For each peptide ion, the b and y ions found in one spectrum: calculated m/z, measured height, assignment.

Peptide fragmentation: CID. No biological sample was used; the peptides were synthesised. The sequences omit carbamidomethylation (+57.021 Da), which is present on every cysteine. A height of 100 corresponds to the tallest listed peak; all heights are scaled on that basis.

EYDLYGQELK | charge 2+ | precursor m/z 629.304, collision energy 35
ion 260.197: 2 <y2>
ion 293.113: 3 <b2>
ion 369.195: 1 <y6++>
ion 389.239: 6 <y3>
ion 408.140: 4 <b3>
ion 425.737: 2 <y7++>
ion 483.251: 4 <y8++>
ion 517.298: 5 <y4>
ion 521.224: 5 <b4>
ion 564.782: 1 <y9++>
ion 574.320: 100 <y5>
ion 684.288: 10 <b5>
ion 737.383: 79 <y6>
ion 741.309: 1 <b6>
ion 850.467: 13 <y7>
ion 869.368: 2 <b7>
ion 965.494: 17 <y8>
ion 998.410: 2 <b8>
ion 1111.494: 3 <b9>

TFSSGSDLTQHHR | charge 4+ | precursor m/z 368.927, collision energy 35
ion 156.593: 1 <y2++>
ion 175.119: 14 <y1>
ion 193.103: 1 <y4+++>
ion 225.122: 3 <y3++>
ion 226.786: 2 <y5+++>
ion 249.123: 58 <b2>
ion 264.481: 17 <y6+++>
ion 289.151: 8 <y4++>
ion 302.823: 42 <y7+++>
ion 312.178: 5 <y2>
ion 331.834: 36 <y8+++>
ion 336.155: 4 <b3>
ion 339.675: 90 <y5++>
ion 350.841: 27 <y9+++>
ion 379.851: 3 <y10+++>
ion 396.217: 72 <y6++>
ion 408.862: 100 <y11+++>
ion 423.187: 3 <b4>
ion 449.237: 4 <y3>
ion 453.731: 82 <y7++>
ion 457.885: 6 <y12+++>
ion 480.209: 20 <b5>
ion 497.247: 22 <y8++>
ion 525.757: 20 <y9++>
ion 567.241: 4 <b6>
ion 569.273: 2 <y10++>
ion 577.295: 1 <y4>
ion 612.789: 1 <y11++>
ion 678.343: 1 <y5>
ion 682.268: 15 <b7>
ion 686.324: 1 <y12++>
ion 795.352: 1 <b8>

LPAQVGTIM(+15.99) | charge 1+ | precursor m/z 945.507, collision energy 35
ion 279.137: 2 <y2>
ion 282.181: 1 <b3>
ion 380.185: 2 <y3>
ion 410.240: 15 <b4>
ion 437.206: 4 <y4>
ion 509.308: 46 <b5>
ion 536.275: 45 <y5>
ion 566.330: 12 <b6>
ion 664.333: 14 <y6>
ion 667.377: 36 <b7>
ion 735.371: 15 <y7>
ion 780.461: 100 <b8>
ion 832.423: 12 <y8>

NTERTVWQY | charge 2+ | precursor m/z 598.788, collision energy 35
ion 182.081: 5 <y1>
ion 216.098: 6 <b2>
ion 251.124: 1 <b4++>
ion 310.140: 18 <y2>
ion 345.140: 4 <b3>
ion 351.182: 1 <b6++>
ion 444.222: 10 <b7++>
ion 491.243: 4 <y7++>
ion 496.219: 41 <y3>
ion 501.242: 10 <b4>
ion 508.251: 100 <b8++>
ion 541.767: 4 <y8++>
ion 602.289: 1 <b5>
ion 696.335: 5 <y5>
ion 701.358: 73 <b6>
ion 852.436: 7 <y6>
ion 887.437: 48 <b7>
ion 981.479: 9 <y7>
ion 1015.496: 17 <b8>
ion 1082.526: 1 <y8>

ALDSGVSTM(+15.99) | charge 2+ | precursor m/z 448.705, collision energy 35
ion 166.053: 15 <y1>
ion 185.128: 3 <b2>
ion 267.101: 5 <y2>
ion 300.155: 2 <b3>
ion 354.133: 63 <y3>
ion 387.187: 2 <b4>
ion 453.201: 1 <y4>
ion 510.223: 3 <y5>
ion 543.277: 100 <b6>
ion 597.255: 2 <y6>
ion 630.309: 5 <b7>
ion 712.282: 3 <y7>
ion 731.357: 8 <b8>
ion 825.366: 1 <y8>

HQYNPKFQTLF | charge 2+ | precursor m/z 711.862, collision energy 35
ion 266.125: 18 <b2>
ion 279.170: 3 <y2>
ion 380.218: 2 <y3>
ion 392.224: 1 <y6++>
ion 429.188: 9 <b3>
ion 458.227: 4 <b7++>
ion 508.277: 11 <y4>
ion 522.257: 12 <b8++>
ion 543.231: 63 <b4>
ion 572.780: 14 <b9++>
ion 579.303: 30 <y9++>
ion 629.322: 100 <b10++>
ion 640.284: 13 <b5>
ion 643.332: 8 <y10++>
ion 655.345: 13 <y5>
ion 768.379: 12 <b6>
ion 783.440: 3 <y6>
ion 880.493: 24 <y7>
ion 915.447: 8 <b7>
ion 994.536: 14 <y8>
ion 1043.506: 13 <b8>
ion 1144.553: 5 <b9>
ion 1157.599: 35 <y9>
ion 1257.637: 2 <b10>
ion 1285.658: 5 <y10>

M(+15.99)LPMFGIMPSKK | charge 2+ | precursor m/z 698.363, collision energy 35
ion 261.127: 7 <b2>
ion 275.208: 1 <y2>
ion 352.212: 1 <y6++>
ion 358.180: 2 <b3>
ion 362.240: 1 <y3>
ion 454.257: 3 <y8++>
ion 459.293: 19 <y4>
ion 489.220: 3 <b4>
ion 519.777: 2 <y9++>
ion 568.304: 100 <y10++>
ion 590.333: 12 <y5>
ion 624.846: 4 <y11++>
ion 625.311: 2 <b11++>
ion 636.288: 6 <b5>
ion 703.417: 1 <y6>
ion 760.439: 18 <y7>
ion 806.394: 7 <b7>
ion 907.507: 18 <y8>
ion 937.434: 14 <b8>
ion 1034.487: 1 <b9>
ion 1038.547: 4 <y9>
ion 1121.519: 1 <b10>
ion 1135.600: 75 <y10>
ion 1248.684: 6 <y11>
ion 1249.614: 4 <b11>

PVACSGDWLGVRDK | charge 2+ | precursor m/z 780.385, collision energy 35
ion 262.140: 2 <y2>
ion 268.166: 8 <b3>
ion 418.241: 18 <y3>
ion 428.196: 11 <b4>
ion 437.251: 2 <y7++>
ion 515.228: 5 <b5>
ion 517.309: 7 <y4>
ion 523.275: 2 <y9++>
ion 572.250: 8 <b6>
ion 574.331: 50 <y5>
ion 646.806: 6 <y11++>
ion 649.819: 9 <b12++>
ion 682.325: 77 <y12++>
ion 687.277: 99 <b7>
ion 687.415: 99 <y6>
ion 707.333: 34 <b13++>
ion 731.859: 22 <y13++>
ion 873.356: 100 <b8>
ion 873.494: 100 <y7>
ion 986.440: 12 <b9>
ion 988.521: 12 <y8>
ion 1043.462: 5 <b10>
ion 1045.542: 19 <y9>
ion 1132.575: 27 <y10>
ion 1142.530: 6 <b11>
ion 1292.605: 19 <y11>
ion 1298.631: 6 <b12>
ion 1363.642: 25 <y12>
ion 1413.658: 10 <b13>
ion 1462.711: 1 <y13>

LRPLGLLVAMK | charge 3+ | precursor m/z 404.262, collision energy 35
ion 147.113: 5 <y1>
ion 175.099: 3 <y3++>
ion 184.126: 1 <b3++>
ion 224.633: 15 <y4++>
ion 269.179: 6 <b5++>
ion 270.192: 2 <b2>
ion 278.153: 8 <y2>
ion 281.175: 39 <y5++>
ion 325.721: 91 <b6++>
ion 337.717: 12 <y6++>
ion 349.190: 48 <y3>
ion 366.228: 5 <y7++>
ion 367.245: 3 <b3>
ion 382.263: 92 <b7++>
ion 422.770: 3 <y8++>
ion 431.797: 46 <b8++>
ion 448.259: 100 <y4>
ion 467.316: 18 <b9++>
ion 471.296: 4 <y9++>
ion 480.329: 6 <b4>
ion 532.836: 10 <b10++>
ion 537.351: 18 <b5>
ion 549.347: 6 <y10++>
ion 561.343: 48 <y5>
ion 650.435: 50 <b6>
ion 674.427: 2 <y6>
ion 731.448: 2 <y7>
ion 763.519: 12 <b7>
ion 844.532: 1 <y8>
ion 862.587: 1 <b8>
ion 933.624: 1 <b9>

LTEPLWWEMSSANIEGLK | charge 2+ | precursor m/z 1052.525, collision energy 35
ion 317.218: 4 <y3>
ion 344.182: 1 <b3>
ion 441.234: 1 <b4>
ion 446.261: 11 <y4>
ion 525.268: 1 <y10++>
ion 554.318: 6 <b5>
ion 559.345: 7 <y5>
ion 673.388: 21 <y6>
ion 682.829: 1 <y12++>
ion 740.398: 25 <b6>
ion 744.425: 22 <y7>
ion 775.869: 3 <y13++>
ion 831.457: 37 <y8>
ion 832.411: 16 <y14++>
ion 918.489: 47 <y9>
ion 926.477: 18 <b7>
ion 995.983: 1 <y17++>
ion 1049.530: 1 <y10>
ion 1055.520: 1 <b8>
ion 1178.572: 59 <y11>
ion 1186.560: 8 <b9>
ion 1273.592: 5 <b10>
ion 1360.624: 3 <b11>
ion 1364.651: 100 <y12>
ion 1431.661: 3 <b12>
ion 1545.704: 2 <b13>
ion 1550.731: 29 <y13>
ion 1658.788: 5 <b14>
ion 1663.815: 2 <y14>
ion 1760.868: 11 <y15>
ion 1787.831: 3 <b15>
ion 1844.852: 1 <b16>
ion 1957.936: 2 <b17>

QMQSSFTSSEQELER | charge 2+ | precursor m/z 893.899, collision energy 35
ion 260.106: 2 <b2>
ion 304.162: 8 <y2>
ion 388.165: 6 <b3>
ion 417.246: 15 <y3>
ion 445.714: 1 <y7++>
ion 475.197: 4 <b4>
ion 489.230: 1 <y8++>
ion 546.288: 21 <y4>
ion 562.229: 4 <b5>
ion 613.288: 2 <y10++>
ion 674.347: 56 <y5>
ion 700.320: 6 <y12++>
ion 709.297: 6 <b6>
ion 764.350: 17 <y13++>
ion 803.389: 24 <y6>
ion 810.345: 9 <b7>
ion 829.870: 15 <y14++>
ion 890.421: 1 <y7>
ion 897.377: 1 <b8>
ion 977.453: 79 <y8>
ion 984.409: 2 <b9>
ion 1078.501: 100 <y9>
ion 1113.452: 9 <b10>
ion 1225.570: 51 <y10>
ion 1241.510: 4 <b11>
ion 1312.602: 26 <y11>
ion 1370.553: 5 <b12>
ion 1399.634: 28 <y12>
ion 1483.637: 4 <b13>
ion 1527.692: 15 <y13>
ion 1612.680: 13 <b14>
ion 1658.733: 1 <y14>

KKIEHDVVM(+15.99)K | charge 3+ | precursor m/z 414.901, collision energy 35
ion 129.102: 29 <b2++>
ion 147.113: 6 <y1>
ion 246.646: 1 <y4++>
ion 257.197: 4 <b2>
ion 294.148: 3 <y2>
ion 318.695: 20 <b5++>
ion 372.689: 13 <y6++>
ion 376.208: 16 <b6++>
ion 393.217: 65 <y3>
ion 425.743: 13 <b7++>
ion 475.277: 10 <b8++>
ion 492.285: 24 <y4>
ion 493.752: 27 <y8++>
ion 499.324: 3 <b4>
ion 548.795: 9 <b9++>
ion 557.800: 100 <y9++>
ion 607.312: 43 <y5>
ion 636.383: 3 <b5>
ion 744.371: 6 <y6>
ion 850.478: 2 <b7>
ion 873.413: 1 <y7>
ion 986.498: 1 <y8>

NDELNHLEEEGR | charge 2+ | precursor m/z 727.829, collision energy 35
ion 230.077: 4 <b2>
ion 232.140: 4 <y2>
ion 359.120: 17 <b3>
ion 361.183: 13 <y3>
ion 362.156: 16 <b6++>
ion 435.209: 79 <y7++>
ion 472.204: 8 <b4>
ion 483.220: 6 <b8++>
ion 490.226: 9 <y4>
ion 492.231: 7 <y8++>
ion 548.773: 8 <y9++>
ion 586.247: 5 <b5>
ion 612.262: 32 <b10++>
ion 613.294: 100 <y10++>
ion 619.268: 27 <y5>
ion 723.306: 1 <b6>
ion 732.352: 6 <y6>
ion 836.390: 11 <b7>
ion 869.411: 24 <y7>
ion 965.432: 19 <b8>
ion 983.454: 23 <y8>
ion 1094.475: 9 <b9>
ion 1096.538: 14 <y9>
ion 1223.517: 22 <b10>
ion 1225.581: 12 <y10>
ion 1280.539: 10 <b11>
ion 1340.608: 1 <y11>

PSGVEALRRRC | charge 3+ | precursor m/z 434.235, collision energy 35
ion 179.048: 10 <y1>
ion 185.092: 10 <b2>
ion 242.114: 3 <b3>
ion 246.129: 1 <y3++>
ion 335.150: 5 <y2>
ion 341.182: 7 <b4>
ion 380.722: 23 <y5++>
ion 405.727: 3 <b8++>
ion 416.240: 47 <y6++>
ion 470.225: 39 <b5>
ion 480.761: 6 <y7++>
ion 483.778: 2 <b9++>
ion 491.251: 3 <y3>
ion 530.296: 3 <y8++>
ion 541.262: 11 <b6>
ion 558.806: 76 <y9++>
ion 561.828: 38 <b10++>
ion 602.322: 100 <y10++>
ion 654.346: 1 <b7>
ion 760.436: 1 <y5>